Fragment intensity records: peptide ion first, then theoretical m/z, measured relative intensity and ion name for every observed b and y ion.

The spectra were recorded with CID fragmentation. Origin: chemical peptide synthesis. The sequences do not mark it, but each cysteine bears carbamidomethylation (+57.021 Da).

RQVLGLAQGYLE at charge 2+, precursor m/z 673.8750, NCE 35
    261.145 -> 27 "y(2)"
    285.167 -> 2 "b(2)"
    334.216 -> 7 "b(6) 2+"
    369.735 -> 2 "b(7) 2+"
    384.235 -> 10 "b(3)"
    424.208 -> 6 "y(3)"
    433.764 -> 1 "b(8) 2+"
    462.275 -> 9 "b(9) 2+"
    481.229 -> 12 "y(4)"
    497.319 -> 26 "b(4)"
    543.806 -> 100 "b(10) 2+"
    554.341 -> 6 "b(5)"
    600.348 -> 100 "b(11) 2+"
    609.288 -> 33 "y(5)"
    667.425 -> 20 "b(6)"
    680.325 -> 13 "y(6)"
    738.462 -> 36 "b(7)"
    793.409 -> 4 "y(7)"
    850.430 -> 18 "y(8)"
    866.521 -> 42 "b(8)"
    923.542 -> 17 "b(9)"
    963.515 -> 13 "y(9)"
    1062.583 -> 2 "y(10)"
    1086.605 -> 83 "b(10)"
    1199.690 -> 10 "b(11)"

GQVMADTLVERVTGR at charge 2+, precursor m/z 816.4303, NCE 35
    285.156 -> 2 "b(3)"
    333.188 -> 2 "y(3)"
    432.257 -> 9 "y(4)"
    465.280 -> 1 "y(8) 2+"
    515.804 -> 100 "y(9) 2+"
    573.317 -> 4 "y(10) 2+"
    588.358 -> 9 "y(5)"
    602.260 -> 2 "b(6)"
    608.836 -> 2 "y(11) 2+"
    674.356 -> 4 "y(12) 2+"
    703.308 -> 1 "b(7)"
    717.400 -> 3 "y(6)"
    723.890 -> 5 "y(13) 2+"
    787.920 -> 1 "y(14) 2+"
    915.460 -> 1 "b(9)"
    929.553 -> 1 "y(8)"
    1030.600 -> 8 "y(9)"
    1044.503 -> 1 "b(10)"
    1145.627 -> 2 "y(10)"
    1200.604 -> 6 "b(11)"
    1216.664 -> 1 "y(11)"
    1299.673 -> 2 "b(12)"
    1400.720 -> 1 "b(13)"
    1457.742 -> 3 "b(14)"

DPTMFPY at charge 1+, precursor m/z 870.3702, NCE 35
    279.134 -> 3 "y(2)"
    314.135 -> 2 "b(3)"
    426.202 -> 12 "y(3)"
    445.175 -> 7 "b(4)"
    592.244 -> 100 "b(5)"
    689.296 -> 9 "b(6)"

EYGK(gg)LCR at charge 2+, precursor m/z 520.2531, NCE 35
    175.119 -> 24 "y(1)"
    293.113 -> 4 "b(2)"
    335.150 -> 55 "y(2)"
    345.689 -> 11 "y(4) 2+"
    350.135 -> 2 "b(3)"
    353.182 -> 4 "b(5) 2+"
    374.200 -> 41 "y(5) 2+"
    433.197 -> 5 "b(6) 2+"
    448.234 -> 100 "y(3)"
    455.732 -> 22 "y(6) 2+"
    592.273 -> 12 "b(4)"
    690.372 -> 7 "y(4)"
    705.357 -> 9 "b(5)"
    747.393 -> 27 "y(5)"
    865.387 -> 7 "b(6)"
    910.456 -> 2 "y(6)"

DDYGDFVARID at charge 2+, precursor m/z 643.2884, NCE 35
    231.061 -> 4 "b(2)"
    247.129 -> 17 "y(2)"
    394.124 -> 6 "b(3)"
    403.230 -> 36 "y(3)"
    446.730 -> 1 "y(8) 2+"
    451.146 -> 6 "b(4)"
    474.267 -> 63 "y(4)"
    520.228 -> 100 "b(9) 2+"
    528.261 -> 39 "y(9) 2+"
    566.173 -> 17 "b(5)"
    573.336 -> 33 "y(5)"
    576.770 -> 76 "b(10) 2+"
    585.775 -> 16 "y(10) 2+"
    713.241 -> 23 "b(6)"
    720.404 -> 23 "y(6)"
    812.310 -> 44 "b(7)"
    835.431 -> 11 "y(7)"
    883.347 -> 26 "b(8)"
    892.452 -> 29 "y(8)"
    1039.448 -> 73 "b(9)"
    1055.516 -> 9 "y(9)"
    1152.532 -> 6 "b(10)"

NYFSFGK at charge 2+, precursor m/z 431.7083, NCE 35
    204.134 -> 3 "y(2)"
    278.114 -> 34 "b(2)"
    351.203 -> 2 "y(3)"
    374.687 -> 5 "y(6) 2+"
    425.182 -> 6 "b(3)"
    438.235 -> 12 "y(4)"
    585.303 -> 100 "y(5)"
    748.366 -> 3 "y(6)"

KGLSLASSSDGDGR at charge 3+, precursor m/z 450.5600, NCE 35
    232.140 -> 15 "y(2)"
    303.628 -> 31 "y(6) 2+"
    329.200 -> 15 "b(7) 2+"
    347.167 -> 31 "y(3)"
    372.716 -> 15 "b(8) 2+"
    390.660 -> 31 "y(8) 2+"
    404.189 -> 85 "y(4)"
    416.232 -> 23 "b(9) 2+"
    426.178 -> 8 "y(9) 2+"
    473.746 -> 92 "b(10) 2+"
    499.324 -> 15 "b(5)"
    502.256 -> 8 "b(11) 2+"
    519.216 -> 100 "y(5)"
    559.770 -> 8 "b(12) 2+"
    570.361 -> 38 "b(6)"
    606.248 -> 38 "y(6)"
    657.393 -> 23 "b(7)"
    744.425 -> 15 "b(8)"

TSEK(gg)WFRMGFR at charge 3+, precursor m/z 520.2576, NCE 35
    175.119 -> 2 "y(1)"
    189.087 -> 8 "b(2)"
    318.130 -> 2 "b(3)"
    322.187 -> 1 "y(2)"
    333.679 -> 13 "y(5) 2+"
    373.677 -> 3 "b(5) 2+"
    379.209 -> 5 "y(3)"
    407.213 -> 28 "y(6) 2+"
    447.211 -> 6 "b(6) 2+"
    500.253 -> 100 "y(7) 2+"
    510.249 -> 18 "y(4)"
    560.267 -> 5 "b(4)"
    590.782 -> 3 "b(8) 2+"
    619.293 -> 2 "b(9) 2+"
    621.322 -> 48 "y(8) 2+"
    666.350 -> 3 "y(5)"
    685.843 -> 96 "y(9) 2+"
    692.827 -> 2 "b(10) 2+"
    729.359 -> 30 "y(10) 2+"
    746.347 -> 4 "b(5)"
    893.415 -> 2 "b(6)"

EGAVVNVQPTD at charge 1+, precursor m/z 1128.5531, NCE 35
    332.145 -> 6 "y(3)"
    456.245 -> 4 "b(5)"
    460.204 -> 23 "y(4)"
    570.288 -> 11 "b(6)"
    669.357 -> 27 "b(7)"
    673.315 -> 22 "y(6)"
    772.384 -> 16 "y(7)"
    797.415 -> 100 "b(8)"
    871.452 -> 4 "y(8)"
    894.468 -> 4 "b(9)"
    995.516 -> 26 "b(10)"

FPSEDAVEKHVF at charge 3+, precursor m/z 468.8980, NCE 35
    166.086 -> 6 "y(1)"
    245.128 -> 9 "b(2)"
    265.155 -> 4 "y(2)"
    332.160 -> 1 "b(3)"
    379.713 -> 2 "y(6) 2+"
    402.214 -> 2 "y(3)"
    415.232 -> 18 "y(7) 2+"
    530.309 -> 3 "y(4)"
    537.267 -> 2 "y(9) 2+"
    570.770 -> 10 "b(10) 2+"
    576.230 -> 7 "b(5)"
    580.783 -> 41 "y(10) 2+"
    620.304 -> 21 "b(11) 2+"
    629.309 -> 100 "y(11) 2+"
    647.267 -> 5 "b(6)"
    659.351 -> 11 "y(5)"

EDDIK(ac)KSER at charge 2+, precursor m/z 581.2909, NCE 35
    175.119 -> 12 "y(1)"
    304.162 -> 6 "y(2)"
    345.201 -> 13 "y(5) 2+"
    360.104 -> 9 "b(3)"
    391.194 -> 47 "y(3)"
    401.743 -> 42 "y(6) 2+"
    459.256 -> 100 "y(7) 2+"
    473.188 -> 5 "b(4)"
    516.770 -> 31 "y(8) 2+"
    519.289 -> 53 "y(4)"
    643.293 -> 8 "b(5)"
    689.394 -> 46 "y(5)"
    771.388 -> 2 "b(6)"
    802.478 -> 11 "y(6)"
    858.420 -> 2 "b(7)"
    917.505 -> 6 "y(7)"
    987.463 -> 15 "b(8)"

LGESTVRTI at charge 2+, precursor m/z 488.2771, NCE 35
    171.113 -> 30 "b(2)"
    233.150 -> 27 "y(2)"
    295.187 -> 2 "y(5) 2+"
    300.155 -> 43 "b(3)"
    338.703 -> 2 "y(6) 2+"
    372.206 -> 8 "b(7) 2+"
    387.187 -> 22 "b(4)"
    389.251 -> 73 "y(3)"
    403.224 -> 14 "y(7) 2+"
    422.730 -> 35 "b(8) 2+"
    431.735 -> 6 "y(8) 2+"
    587.304 -> 11 "b(6)"
    589.367 -> 59 "y(5)"
    676.399 -> 100 "y(6)"
    743.405 -> 42 "b(7)"
    805.441 -> 27 "y(7)"
    844.452 -> 18 "b(8)"
    862.463 -> 34 "y(8)"